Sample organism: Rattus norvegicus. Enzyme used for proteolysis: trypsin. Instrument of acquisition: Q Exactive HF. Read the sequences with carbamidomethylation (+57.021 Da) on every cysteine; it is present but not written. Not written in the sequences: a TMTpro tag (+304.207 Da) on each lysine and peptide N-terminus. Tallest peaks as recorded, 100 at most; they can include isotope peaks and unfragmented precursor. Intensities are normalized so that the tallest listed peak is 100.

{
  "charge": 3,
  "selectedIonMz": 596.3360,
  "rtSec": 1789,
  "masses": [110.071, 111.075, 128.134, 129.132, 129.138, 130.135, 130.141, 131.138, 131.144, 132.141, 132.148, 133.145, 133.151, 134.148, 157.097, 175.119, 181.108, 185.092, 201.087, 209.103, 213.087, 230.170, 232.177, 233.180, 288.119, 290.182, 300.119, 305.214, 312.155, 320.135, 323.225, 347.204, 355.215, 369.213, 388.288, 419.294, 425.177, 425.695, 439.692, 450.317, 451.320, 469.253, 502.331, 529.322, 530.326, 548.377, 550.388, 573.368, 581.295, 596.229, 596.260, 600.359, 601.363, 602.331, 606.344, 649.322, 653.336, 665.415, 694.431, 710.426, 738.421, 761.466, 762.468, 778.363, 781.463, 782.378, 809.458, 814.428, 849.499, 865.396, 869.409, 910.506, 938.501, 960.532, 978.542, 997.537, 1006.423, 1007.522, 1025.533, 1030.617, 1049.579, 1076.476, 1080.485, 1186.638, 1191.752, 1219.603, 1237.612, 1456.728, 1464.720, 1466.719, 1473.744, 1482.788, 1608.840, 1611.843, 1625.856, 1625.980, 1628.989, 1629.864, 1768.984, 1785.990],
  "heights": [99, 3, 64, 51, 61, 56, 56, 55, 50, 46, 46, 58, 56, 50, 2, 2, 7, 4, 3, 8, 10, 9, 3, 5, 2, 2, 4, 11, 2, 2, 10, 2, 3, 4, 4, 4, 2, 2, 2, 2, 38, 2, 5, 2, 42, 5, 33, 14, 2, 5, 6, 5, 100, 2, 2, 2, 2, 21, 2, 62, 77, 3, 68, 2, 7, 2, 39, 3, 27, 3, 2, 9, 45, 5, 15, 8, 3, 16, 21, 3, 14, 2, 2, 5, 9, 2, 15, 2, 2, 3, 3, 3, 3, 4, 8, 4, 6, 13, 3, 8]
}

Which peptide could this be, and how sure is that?
PQAHAESPDVK
Reliability: confident

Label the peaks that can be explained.
601.363 is b3, 110.071 is Imm-H, 738.421 is b4, 762.468 is y4, 128.134 is tag reporter, 710.426 is a4, 129.138 is tag reporter, 133.145 is tag reporter, 133.151 is tag reporter, 130.141 is tag reporter, 130.135 is tag reporter, 131.138 is tag reporter, 129.132 is tag reporter, 131.144 is tag reporter, 134.148 is tag reporter, 132.148 is tag reporter, 132.141 is tag reporter, 938.501 is b6, 530.326 is b2, 809.458 is b5, 451.320 is y1, 550.388 is y2, 849.499 is y5, 1025.533 is b7, 665.415 is y3, 1007.522 is b7-18, 978.542 is y6, 1237.612 is b9, 573.368 is a3, 1049.579 is y7, 305.214 is tag ion, 213.087 is int PD, 910.506 is a6, 209.103 is int AH, 997.537 is a7, 781.463 is a5, 181.108 is int AH-28, 1186.638 is y8, 960.532 is y6-18, 502.331 is a2, 300.119 is int SPD, 185.092 is int SP, 201.087 is int AE, 111.075 is Imm-H+i, 1219.603 is b9-18, 312.155 is int PDV, 157.097 is int SP-28, 288.119 is int AES, 425.177 is int HAES